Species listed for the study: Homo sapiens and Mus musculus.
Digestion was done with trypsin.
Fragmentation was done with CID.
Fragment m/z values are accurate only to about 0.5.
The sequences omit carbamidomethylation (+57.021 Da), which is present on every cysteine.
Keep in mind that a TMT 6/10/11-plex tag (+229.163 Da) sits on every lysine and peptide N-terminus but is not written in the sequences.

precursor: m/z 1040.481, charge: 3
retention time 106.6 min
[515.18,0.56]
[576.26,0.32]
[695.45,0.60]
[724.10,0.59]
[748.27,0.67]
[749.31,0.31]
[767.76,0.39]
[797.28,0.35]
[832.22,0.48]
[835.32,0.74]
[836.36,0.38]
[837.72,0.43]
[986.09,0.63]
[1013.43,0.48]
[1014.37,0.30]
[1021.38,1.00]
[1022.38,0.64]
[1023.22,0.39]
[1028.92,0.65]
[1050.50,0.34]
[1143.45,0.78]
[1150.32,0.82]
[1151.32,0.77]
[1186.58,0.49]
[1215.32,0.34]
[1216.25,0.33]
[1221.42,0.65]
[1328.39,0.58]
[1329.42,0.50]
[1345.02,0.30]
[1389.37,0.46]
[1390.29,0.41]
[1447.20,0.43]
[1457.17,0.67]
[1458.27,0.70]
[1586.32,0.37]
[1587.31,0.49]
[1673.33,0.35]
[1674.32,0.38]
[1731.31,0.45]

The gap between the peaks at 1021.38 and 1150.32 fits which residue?
Observed 128.94, residue mass 129.04, matched to glutamate (E).

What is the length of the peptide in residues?
It has 29 residues.

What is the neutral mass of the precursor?
3118.421 Da; that is (m/z − 1.00728) times 3.

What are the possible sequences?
{"DVAGPQSESDLEESGPAAEWSGDGSGSLR": "firm"}

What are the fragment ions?
576.26 y6 | 748.27 y8 | 835.32 y9 | 1021.38 y10 | 1150.32 y11 | 1221.42 y12 | 695.45 y14²⁺ | 724.10 y15²⁺ | 767.76 y16²⁺ | 832.22 y17²⁺ | 515.18 b3 | 797.28 b6 | 1013.43 b8 | 837.72 b14²⁺ | 1143.45 b20²⁺ | 1186.58 b21²⁺ | 1345.02 b25²⁺ | 1215.32 b22²⁺ or b10 | 749.31 y8 M+1 | 836.36 y9 M+1 | 1014.37 b8 M+1 | 1022.38 y10 M+1